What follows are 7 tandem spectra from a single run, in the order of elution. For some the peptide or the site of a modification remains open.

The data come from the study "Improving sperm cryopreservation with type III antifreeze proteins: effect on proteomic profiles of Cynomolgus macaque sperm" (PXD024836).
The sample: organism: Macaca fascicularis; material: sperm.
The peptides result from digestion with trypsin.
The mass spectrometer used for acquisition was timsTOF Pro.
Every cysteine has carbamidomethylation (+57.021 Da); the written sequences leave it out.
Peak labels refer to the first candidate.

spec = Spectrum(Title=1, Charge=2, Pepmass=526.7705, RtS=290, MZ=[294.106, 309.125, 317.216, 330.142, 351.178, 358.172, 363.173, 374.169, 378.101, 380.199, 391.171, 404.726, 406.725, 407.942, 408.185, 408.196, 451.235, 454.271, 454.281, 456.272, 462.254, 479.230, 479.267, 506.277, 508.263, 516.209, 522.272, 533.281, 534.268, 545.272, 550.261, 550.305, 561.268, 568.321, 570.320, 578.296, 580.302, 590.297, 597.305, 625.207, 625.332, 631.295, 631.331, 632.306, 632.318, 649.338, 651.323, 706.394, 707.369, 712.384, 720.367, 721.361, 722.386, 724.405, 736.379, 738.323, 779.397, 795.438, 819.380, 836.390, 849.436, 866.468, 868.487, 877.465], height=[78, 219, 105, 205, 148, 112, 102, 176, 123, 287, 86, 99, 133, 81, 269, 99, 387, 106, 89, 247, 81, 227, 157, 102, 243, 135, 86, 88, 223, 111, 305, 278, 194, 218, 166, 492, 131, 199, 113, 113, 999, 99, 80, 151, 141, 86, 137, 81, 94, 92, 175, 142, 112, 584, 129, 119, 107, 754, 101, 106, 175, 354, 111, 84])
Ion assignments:
- 317.216: y3
- 351.178: internal NHV
- 408.196: internal VGNH
- 454.281: y4
- 568.321: y5
- 625.332: y6
- 707.369: y7-NH3
- 724.405: y7
- 795.438: y8
- 849.436: y9-NH3
- 866.468: y9
Interpretation: DAAAVGNHVAK, 95%

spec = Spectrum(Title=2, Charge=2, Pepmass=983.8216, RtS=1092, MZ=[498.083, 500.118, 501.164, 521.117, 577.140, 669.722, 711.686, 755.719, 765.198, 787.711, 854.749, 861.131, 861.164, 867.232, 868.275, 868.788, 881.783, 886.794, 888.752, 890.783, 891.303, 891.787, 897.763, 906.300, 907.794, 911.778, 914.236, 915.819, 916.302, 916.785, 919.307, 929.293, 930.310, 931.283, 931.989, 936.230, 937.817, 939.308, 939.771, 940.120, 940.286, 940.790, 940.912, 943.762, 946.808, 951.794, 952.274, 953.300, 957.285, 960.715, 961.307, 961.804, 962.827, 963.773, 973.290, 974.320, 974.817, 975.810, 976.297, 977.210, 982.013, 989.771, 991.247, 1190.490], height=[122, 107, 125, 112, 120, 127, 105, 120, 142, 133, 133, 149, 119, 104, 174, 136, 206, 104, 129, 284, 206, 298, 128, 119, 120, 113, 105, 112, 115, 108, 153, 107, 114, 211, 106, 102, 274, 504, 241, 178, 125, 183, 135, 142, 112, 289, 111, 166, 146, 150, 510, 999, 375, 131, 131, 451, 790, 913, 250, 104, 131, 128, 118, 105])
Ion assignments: none
Interpretation: no reliable match

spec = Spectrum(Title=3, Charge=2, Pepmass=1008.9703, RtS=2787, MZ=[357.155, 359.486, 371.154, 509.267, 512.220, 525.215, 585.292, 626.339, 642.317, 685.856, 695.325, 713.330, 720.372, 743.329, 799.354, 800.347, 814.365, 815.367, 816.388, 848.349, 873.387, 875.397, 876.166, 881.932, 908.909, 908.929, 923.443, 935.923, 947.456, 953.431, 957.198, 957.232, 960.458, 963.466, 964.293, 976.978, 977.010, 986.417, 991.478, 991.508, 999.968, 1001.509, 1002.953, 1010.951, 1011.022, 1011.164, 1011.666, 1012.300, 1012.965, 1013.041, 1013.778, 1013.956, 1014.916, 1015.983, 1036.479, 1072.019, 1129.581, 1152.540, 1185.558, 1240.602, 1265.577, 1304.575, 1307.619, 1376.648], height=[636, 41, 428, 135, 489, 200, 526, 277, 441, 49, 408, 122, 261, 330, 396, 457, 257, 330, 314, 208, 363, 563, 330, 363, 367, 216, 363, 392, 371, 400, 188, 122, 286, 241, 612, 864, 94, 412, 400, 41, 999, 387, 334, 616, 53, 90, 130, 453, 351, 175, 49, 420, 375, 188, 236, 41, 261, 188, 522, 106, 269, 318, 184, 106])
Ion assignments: none
Interpretation: no peptide assigned

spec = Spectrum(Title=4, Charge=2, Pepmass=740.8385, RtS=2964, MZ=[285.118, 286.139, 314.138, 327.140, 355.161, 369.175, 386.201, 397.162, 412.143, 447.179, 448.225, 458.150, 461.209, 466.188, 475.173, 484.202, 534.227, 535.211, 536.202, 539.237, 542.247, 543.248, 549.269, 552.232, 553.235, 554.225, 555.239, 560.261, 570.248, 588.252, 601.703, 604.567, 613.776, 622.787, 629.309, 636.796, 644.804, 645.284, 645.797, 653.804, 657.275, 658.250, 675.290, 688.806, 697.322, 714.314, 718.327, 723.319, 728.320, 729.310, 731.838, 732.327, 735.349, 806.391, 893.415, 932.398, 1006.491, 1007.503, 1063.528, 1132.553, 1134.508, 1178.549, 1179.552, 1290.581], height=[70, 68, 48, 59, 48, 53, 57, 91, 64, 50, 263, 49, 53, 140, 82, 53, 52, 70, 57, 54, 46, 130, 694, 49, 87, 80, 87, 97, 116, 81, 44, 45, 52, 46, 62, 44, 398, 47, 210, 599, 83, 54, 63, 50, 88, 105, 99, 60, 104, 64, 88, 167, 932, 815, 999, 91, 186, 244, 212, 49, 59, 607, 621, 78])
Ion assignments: none
Interpretation: none found

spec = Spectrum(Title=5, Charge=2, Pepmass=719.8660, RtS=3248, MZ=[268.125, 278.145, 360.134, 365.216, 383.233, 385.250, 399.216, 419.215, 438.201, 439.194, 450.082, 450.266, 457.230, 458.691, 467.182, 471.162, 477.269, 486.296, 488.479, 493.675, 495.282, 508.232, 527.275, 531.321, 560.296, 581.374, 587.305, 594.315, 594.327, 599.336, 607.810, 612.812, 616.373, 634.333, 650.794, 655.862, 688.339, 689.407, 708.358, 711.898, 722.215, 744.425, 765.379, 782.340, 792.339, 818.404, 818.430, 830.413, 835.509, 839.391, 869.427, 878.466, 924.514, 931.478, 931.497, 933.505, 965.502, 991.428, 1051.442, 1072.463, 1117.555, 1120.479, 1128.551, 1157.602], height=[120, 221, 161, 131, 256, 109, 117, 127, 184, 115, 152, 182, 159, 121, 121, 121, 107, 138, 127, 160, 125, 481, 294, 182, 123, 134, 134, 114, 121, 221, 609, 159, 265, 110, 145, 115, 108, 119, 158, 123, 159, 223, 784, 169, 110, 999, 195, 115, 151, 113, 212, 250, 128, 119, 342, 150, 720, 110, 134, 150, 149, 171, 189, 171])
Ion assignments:
- 508.232: b5
- 607.810: y11++
- 818.430: y7
- 931.497: y8
- 1117.555: y10
Interpretation: [Gln->pyro-Glu]-QLPDAICQAQALK, 55%; or anything else, 45%

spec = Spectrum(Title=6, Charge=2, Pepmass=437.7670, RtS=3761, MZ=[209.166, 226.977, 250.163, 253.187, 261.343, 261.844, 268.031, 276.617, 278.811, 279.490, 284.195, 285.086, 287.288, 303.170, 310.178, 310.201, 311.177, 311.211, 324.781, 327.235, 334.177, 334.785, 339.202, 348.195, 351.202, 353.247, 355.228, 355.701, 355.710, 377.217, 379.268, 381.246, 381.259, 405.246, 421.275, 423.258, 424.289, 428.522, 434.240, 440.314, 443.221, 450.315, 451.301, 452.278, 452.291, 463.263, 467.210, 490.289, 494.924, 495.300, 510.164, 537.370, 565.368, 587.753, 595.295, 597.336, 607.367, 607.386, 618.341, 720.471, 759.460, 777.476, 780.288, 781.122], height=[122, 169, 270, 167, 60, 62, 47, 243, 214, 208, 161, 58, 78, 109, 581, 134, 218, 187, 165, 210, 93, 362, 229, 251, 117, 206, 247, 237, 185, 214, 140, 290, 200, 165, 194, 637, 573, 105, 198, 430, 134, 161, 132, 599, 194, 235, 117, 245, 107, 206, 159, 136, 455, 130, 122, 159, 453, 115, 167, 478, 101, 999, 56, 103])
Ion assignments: none
Interpretation: unassigned

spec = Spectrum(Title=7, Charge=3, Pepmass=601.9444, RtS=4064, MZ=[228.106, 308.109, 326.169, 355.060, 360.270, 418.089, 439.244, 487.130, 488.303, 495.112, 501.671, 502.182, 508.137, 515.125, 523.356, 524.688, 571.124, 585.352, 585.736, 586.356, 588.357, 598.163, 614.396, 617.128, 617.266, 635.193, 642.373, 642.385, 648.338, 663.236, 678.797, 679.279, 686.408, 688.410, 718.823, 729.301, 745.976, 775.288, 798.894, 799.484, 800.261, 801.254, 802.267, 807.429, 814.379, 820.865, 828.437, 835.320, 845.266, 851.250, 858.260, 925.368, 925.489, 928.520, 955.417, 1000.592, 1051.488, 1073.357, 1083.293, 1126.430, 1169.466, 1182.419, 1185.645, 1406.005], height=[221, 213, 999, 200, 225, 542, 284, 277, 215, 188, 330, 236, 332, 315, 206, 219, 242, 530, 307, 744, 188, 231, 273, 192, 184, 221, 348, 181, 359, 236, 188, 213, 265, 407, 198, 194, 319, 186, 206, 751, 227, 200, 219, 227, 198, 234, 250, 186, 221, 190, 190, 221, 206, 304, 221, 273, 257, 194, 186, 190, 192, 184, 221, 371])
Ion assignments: none
Interpretation: unknown